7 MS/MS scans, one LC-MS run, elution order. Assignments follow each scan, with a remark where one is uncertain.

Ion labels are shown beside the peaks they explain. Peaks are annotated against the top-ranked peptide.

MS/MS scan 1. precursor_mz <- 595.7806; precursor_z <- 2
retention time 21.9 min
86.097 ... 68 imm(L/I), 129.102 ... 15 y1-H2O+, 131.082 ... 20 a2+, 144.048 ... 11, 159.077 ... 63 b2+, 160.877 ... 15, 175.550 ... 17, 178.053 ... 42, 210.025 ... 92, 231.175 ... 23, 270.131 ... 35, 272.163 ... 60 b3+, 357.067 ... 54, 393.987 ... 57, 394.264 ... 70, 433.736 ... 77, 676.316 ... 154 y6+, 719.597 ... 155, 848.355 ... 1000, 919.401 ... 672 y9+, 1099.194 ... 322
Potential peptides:
1) SALAGDDEDAVK (prob. 90%)
Formula: C48H79N13O22
Calculated monoisotopic mass: 1189.5463 Da
Matched intensity: 35%
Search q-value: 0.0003
Order not shown by the fragments: S1-A2, A4-D6, D7-K12

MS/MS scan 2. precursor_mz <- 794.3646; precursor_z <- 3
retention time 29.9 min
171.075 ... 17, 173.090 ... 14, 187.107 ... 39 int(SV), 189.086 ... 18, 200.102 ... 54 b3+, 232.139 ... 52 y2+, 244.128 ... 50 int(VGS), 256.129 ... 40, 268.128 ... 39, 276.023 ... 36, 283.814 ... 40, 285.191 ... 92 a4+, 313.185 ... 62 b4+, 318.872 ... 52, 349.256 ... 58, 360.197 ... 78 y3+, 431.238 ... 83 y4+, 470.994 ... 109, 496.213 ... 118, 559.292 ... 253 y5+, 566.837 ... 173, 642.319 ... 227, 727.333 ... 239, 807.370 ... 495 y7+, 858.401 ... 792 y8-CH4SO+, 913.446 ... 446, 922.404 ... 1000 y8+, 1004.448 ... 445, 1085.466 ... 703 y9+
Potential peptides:
1) AAGIDVGSHSVSSQYDTM[Oxidation]QAQGR (prob. 90%)
Formula: C96H153N31O38S
Calculated monoisotopic mass: 2380.0714 Da
Matched intensity: 64%
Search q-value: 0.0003
Order not shown by the fragments: A1-G3, D5-Q14, T17-M18, G22-R23

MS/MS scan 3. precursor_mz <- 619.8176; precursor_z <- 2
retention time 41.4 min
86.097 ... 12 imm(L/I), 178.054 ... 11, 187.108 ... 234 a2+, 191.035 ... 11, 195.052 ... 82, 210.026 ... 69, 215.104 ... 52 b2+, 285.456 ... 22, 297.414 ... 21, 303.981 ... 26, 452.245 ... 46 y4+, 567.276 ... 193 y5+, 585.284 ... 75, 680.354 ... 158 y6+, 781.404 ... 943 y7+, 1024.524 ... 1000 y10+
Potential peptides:
1) DVSGVTLDASFK (prob. 90%)
Formula: C54H87N13O20
Calculated monoisotopic mass: 1237.6190 Da
Matched intensity: 89%
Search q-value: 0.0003
Order not shown by the fragments: D1-V2, S3-V5, A9-K12

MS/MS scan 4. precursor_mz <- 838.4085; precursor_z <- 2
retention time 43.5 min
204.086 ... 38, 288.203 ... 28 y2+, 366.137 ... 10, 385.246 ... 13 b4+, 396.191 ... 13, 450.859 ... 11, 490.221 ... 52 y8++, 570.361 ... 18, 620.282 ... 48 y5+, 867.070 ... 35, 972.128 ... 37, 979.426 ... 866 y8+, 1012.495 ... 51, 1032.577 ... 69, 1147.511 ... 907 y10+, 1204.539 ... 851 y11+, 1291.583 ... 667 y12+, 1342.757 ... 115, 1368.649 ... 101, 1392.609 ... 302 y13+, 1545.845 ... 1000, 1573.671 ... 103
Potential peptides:
1) VAITSGPAPFDC[Carbamidomethyl]GDLR (prob. 90%)
Formula: C72H114N20O24S
Calculated monoisotopic mass: 1674.8036 Da
Matched intensity: 70%
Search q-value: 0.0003
Order not shown by the fragments: V1-I3, P7-A8, P9-D11, C12-D14, L15-R16

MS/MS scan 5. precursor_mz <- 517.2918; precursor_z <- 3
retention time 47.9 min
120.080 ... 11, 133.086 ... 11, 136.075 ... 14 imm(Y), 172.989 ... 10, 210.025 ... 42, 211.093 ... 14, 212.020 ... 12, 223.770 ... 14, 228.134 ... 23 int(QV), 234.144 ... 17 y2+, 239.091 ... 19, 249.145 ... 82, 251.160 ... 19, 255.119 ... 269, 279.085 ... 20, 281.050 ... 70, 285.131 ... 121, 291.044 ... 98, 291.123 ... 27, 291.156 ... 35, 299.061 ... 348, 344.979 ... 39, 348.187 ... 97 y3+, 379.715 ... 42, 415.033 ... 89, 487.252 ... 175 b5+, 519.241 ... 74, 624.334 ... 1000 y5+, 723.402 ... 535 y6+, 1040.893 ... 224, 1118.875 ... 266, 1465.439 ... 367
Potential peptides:
1) TTGQVLNIVYLNSK (prob. 90%)
Formula: C69H116N18O22
Calculated monoisotopic mass: 1548.8512 Da
Matched intensity: 44%
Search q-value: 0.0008
Order not shown by the fragments: T1-V5, L6-I8, Y10-L11, S13-K14

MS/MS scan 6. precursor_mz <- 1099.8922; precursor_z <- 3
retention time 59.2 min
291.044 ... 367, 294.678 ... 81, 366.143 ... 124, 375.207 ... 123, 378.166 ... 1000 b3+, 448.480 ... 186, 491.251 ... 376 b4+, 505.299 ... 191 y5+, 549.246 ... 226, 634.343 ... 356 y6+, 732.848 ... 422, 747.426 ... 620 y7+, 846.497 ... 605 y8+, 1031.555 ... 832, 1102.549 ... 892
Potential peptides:
1) DVYIFNLDGTTLKPLQM[Oxidation]EGDNAVLEGTTVK (prob. 60%)

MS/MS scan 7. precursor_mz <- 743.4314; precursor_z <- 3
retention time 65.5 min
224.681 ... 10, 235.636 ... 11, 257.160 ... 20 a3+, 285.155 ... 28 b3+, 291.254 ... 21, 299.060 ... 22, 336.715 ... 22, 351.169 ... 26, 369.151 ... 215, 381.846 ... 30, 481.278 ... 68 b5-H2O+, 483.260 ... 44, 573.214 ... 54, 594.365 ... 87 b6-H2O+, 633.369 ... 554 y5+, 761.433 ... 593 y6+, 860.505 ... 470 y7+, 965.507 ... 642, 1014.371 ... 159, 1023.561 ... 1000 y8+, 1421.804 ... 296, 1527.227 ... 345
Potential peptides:
1) GNLLTLPVGGGLLYVQPVYVR (prob. 90%)
Formula: C105H170N26O27
Calculated monoisotopic mass: 2227.2729 Da
Matched intensity: 60%
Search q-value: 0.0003
Order not shown by the fragments: G1-L3, L4-L13, P17-R21

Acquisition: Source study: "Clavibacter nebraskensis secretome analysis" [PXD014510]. The sample under study is from Clavibacter nebraskensis NCPPB 2581. Cells removed by centrifugation and filtration; filtrate concentrated (10 kDa), TCA-acetone precipitation, reduction, alkylation, dialysis, trypsin digestion, C18 desalting; nanoLC (C18, 120 min gradient) Q Exactive. Experimental condition: material: bacterial secretome; strain: DOAB232 (weakly aggressive); medium: tomato xylem sap (non-host). The digestion used trypsin. MS/MS acquired on Q Exactive.